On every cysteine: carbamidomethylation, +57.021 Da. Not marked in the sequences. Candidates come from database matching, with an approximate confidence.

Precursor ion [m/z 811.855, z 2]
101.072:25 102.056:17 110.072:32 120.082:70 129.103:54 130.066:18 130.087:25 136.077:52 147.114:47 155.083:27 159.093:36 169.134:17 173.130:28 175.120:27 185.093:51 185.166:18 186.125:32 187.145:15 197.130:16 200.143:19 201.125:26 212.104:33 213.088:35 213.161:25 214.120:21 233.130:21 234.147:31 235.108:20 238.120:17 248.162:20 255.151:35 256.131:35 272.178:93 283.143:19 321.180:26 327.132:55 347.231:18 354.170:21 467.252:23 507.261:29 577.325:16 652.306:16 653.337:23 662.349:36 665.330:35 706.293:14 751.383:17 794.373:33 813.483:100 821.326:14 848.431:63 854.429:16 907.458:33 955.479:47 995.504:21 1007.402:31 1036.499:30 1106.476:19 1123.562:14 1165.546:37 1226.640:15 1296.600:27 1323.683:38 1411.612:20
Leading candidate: DPNMEELEGTWSSK - confident, 99%
Formula: C68H103N17O27S
Matched intensity: 30%
Specificity: one end was not made by the enzyme
Identified fragments: imm. E at 102.056, y1-18 at 129.103, y1-17 at 130.087, y1 at 147.114, imm. W at 159.093, a2 at 185.093, b2 at 213.088, y2 at 234.147, y3 at 321.180, b3 at 327.132, y4 at 507.261, y6 at 665.330, y7 at 794.373, y8 at 907.458, y9 at 1036.499, y10 at 1165.546

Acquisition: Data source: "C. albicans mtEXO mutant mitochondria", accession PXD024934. The sample was taken from Candida albicans. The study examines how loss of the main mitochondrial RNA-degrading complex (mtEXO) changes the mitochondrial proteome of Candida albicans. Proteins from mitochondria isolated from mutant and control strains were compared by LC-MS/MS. The peptides result from digestion with trypsin. Acquisition details: instrument LTQ Orbitrap Elite, fragmentation HCD.